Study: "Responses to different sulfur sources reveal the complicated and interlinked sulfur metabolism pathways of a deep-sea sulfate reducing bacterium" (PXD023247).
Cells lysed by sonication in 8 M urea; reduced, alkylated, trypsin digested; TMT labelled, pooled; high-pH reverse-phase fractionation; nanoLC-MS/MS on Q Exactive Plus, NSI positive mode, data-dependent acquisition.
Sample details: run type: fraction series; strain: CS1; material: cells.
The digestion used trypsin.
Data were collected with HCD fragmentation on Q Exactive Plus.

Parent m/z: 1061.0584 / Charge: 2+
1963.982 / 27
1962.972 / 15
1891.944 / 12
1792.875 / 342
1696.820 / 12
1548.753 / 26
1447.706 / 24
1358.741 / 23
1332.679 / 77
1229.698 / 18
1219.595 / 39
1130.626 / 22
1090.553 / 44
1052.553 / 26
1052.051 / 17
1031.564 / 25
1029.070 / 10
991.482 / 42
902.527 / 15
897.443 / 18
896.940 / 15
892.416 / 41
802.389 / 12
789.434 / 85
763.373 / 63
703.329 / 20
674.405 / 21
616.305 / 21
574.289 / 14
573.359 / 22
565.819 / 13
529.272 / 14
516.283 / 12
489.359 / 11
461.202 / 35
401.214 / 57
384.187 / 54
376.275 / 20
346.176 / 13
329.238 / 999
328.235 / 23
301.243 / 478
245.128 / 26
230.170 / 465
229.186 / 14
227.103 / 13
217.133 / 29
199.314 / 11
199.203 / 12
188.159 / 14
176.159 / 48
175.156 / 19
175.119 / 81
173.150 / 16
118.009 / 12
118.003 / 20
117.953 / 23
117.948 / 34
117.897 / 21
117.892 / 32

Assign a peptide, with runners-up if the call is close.
* (tmt)-VPFTDIEVVEFSQPER [99%]

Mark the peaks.
ion	m/z
y1+	175.119
internal PF-CO	217.133
internal PE	227.103
intact tag	230.170
internal PF	245.128
a1+	301.243
b1+	329.238
internal PFT	346.176
y3-NH3+	384.187
y3+	401.214
internal PFTD	461.202
y4+	529.272
b3+	573.359
internal PFTDI	574.289
y5+	616.305
b4+	674.405
internal PFTDIE	703.329
y6+	763.373
b5+	789.434
y7+	892.416
y15++	896.940
y15++ iso1	897.443
b6+	902.527
y8+	991.482
b7+	1031.564
parent-H2O++	1052.051
parent-NH3++	1052.553
y9+	1090.553
b8+	1130.626
y10+	1219.595
b9+	1229.698
y11+	1332.679
b10+	1358.741
y12+	1447.706
y13+	1548.753
y15+	1792.875

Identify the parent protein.
Signal peptidase I (lepB, A0A6P1ZBY3), residues 62 to 77.

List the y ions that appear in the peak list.
y1, y3, y4, y5, y6, y7, y8, y9, y10, y11, y12, y13 and y15.

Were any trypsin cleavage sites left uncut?
Zero.

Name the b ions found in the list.
b1, b3, b4, b5, b6, b7, b8, b9 and b10.